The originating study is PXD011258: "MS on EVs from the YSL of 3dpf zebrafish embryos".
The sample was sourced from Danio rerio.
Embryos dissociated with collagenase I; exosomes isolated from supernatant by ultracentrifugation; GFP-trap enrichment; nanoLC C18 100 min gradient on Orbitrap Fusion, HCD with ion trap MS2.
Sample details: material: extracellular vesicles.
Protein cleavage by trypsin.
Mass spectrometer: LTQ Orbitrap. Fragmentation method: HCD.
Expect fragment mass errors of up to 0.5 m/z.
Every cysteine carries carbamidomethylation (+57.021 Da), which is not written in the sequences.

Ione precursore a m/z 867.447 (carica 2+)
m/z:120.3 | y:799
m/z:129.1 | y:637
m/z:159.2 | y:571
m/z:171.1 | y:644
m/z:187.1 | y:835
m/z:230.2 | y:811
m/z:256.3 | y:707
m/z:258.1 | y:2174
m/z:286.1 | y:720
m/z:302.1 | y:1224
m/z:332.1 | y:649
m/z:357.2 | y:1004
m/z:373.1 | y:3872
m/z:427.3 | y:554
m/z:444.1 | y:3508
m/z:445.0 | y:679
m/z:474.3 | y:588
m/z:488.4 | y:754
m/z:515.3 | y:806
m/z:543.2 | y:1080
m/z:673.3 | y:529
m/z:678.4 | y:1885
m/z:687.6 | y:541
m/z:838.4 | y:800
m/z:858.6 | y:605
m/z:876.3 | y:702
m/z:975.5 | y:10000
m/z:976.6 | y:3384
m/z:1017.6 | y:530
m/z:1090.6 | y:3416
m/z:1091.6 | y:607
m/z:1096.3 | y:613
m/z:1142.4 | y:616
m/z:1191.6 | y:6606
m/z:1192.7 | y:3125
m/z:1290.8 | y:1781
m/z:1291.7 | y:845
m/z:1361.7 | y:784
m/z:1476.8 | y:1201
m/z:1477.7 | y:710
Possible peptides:
#1 AWDAVTDPTVGFLVSR - confident, 99%
Modified residues: none; Molecular formula: C79H120N20O24; Calculated mass: 1732.8784 Da; Explained intensity: 83%; Neutral mass: 1732.879 Da; Stretches of unproven order: A1-W2, P8-V10, G11-F12, L13-R16
Identified fragments: 474.3 y4; 678.4 y6; 975.5 y9; 488.4 y9++; 1090.6 y10; 1191.6 y11; 1290.8 y12; 1361.7 y13; 1476.8 y14; 258.1 b2; 373.1 b3; 444.1 b4; 543.2 b5; 838.4 b8-H2O; 230.2 a2; 515.3 a5; 858.6 prec-H2O++; 120.3 imm. F; 159.2 imm. W; 445.0 b4 M+1; 976.6 y9 M+1; 1091.6 y10 M+1; 1192.7 y11 M+1; 1291.7 y12 M+1; 1477.7 y14 M+1